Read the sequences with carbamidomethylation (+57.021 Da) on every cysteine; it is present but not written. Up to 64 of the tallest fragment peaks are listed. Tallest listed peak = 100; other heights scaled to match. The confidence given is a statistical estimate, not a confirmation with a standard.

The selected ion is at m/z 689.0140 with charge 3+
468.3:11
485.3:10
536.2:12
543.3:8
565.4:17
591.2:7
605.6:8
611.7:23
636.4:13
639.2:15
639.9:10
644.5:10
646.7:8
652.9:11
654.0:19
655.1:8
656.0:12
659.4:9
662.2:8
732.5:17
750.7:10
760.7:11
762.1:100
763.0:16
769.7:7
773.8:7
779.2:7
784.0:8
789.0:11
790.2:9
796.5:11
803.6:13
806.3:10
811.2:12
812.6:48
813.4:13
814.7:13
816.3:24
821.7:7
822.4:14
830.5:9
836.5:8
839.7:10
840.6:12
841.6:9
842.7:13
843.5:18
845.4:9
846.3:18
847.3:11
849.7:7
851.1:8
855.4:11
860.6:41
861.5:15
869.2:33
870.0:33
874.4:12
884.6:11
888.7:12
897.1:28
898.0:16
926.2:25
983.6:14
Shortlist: {"VDINTPDVDVHGPDWHLK(+8)": "firm, 99%"}
PTMs: a heavy SILAC label on K18 | Molecular formula: C86[13C]6H137N23[15N]2O29 | Protein: Neuroblast differentiation-associated protein AHNAK (AHNAK, Q09666) | Residues: 4762-4779 | Precursor neutral mass: 2064.020 Da
Assignments: 762.1 is y13(2+) | 812.6 is y14(2+) | 860.6 is y7 | 869.2 is y15(2+) | 926.2 is y16(2+) | 861.5 is y7 iso1 | 983.6 is y17(2+) | 803.6 is y6 or y14-18(2+) | 485.3 is b9(2+) | 543.3 is b5 | 591.2 is y4

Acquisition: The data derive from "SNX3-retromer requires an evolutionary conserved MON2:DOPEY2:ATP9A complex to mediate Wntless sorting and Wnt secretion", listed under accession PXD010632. Organism(s): Homo sapiens. Conditions of this sample: strain: RPE-1; material: cell lysate; extract: GFP nanotrap immunoprecipitation; silac channels: GFP (light), GFP-SNX3 (medium), GFP-SNX12 (heavy). Digestion of the proteins employed trypsin. For these measurements the instrument was LTQ Orbitrap Velos and fragmentation was done by CID. MS2 resolution: low (0.5 m/z tolerance).